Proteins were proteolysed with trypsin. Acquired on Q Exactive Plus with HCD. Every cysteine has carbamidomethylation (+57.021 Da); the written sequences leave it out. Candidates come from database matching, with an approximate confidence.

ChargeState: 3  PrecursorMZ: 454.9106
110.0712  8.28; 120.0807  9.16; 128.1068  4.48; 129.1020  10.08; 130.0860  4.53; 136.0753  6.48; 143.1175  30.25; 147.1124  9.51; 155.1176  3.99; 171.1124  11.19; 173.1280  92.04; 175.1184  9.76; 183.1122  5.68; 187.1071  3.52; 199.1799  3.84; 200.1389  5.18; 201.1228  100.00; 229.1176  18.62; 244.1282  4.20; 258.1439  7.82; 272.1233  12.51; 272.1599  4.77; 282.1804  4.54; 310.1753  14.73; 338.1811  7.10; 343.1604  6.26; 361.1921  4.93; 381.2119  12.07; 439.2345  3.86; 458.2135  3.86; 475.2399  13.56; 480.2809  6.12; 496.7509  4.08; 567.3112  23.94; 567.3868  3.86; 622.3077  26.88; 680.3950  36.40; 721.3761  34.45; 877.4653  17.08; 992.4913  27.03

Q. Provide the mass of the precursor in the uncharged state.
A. Computed: 1361.710 Da. Method: (m/z − 1.00728) × 3.

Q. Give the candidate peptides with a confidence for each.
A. SLAVDGVVFHYR (prob. 0.99)

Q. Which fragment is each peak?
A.
110.07,immonium H
120.08,immonium F
136.08,immonium Y
143.12,internal AV-CO
171.11,internal AV
173.13,a2
175.12,y1
183.11,b2-H2O
201.12,b2
272.12,internal VDG
272.16,b3
338.18,y2
343.16,internal AVDG
361.19,y5(2+)
439.23,y7(2+)
458.21,y3-NH3
475.24,y3
496.75,y8(2+)
622.31,y4
721.38,y5
877.47,y7
992.49,y8

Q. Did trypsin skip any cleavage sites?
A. No missed sites.

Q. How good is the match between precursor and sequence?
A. The m/z should be 454.9103 in theory, so the error is +0.6 ppm.

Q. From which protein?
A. Versican core protein (Vcan, Q62059), residues 144 to 155.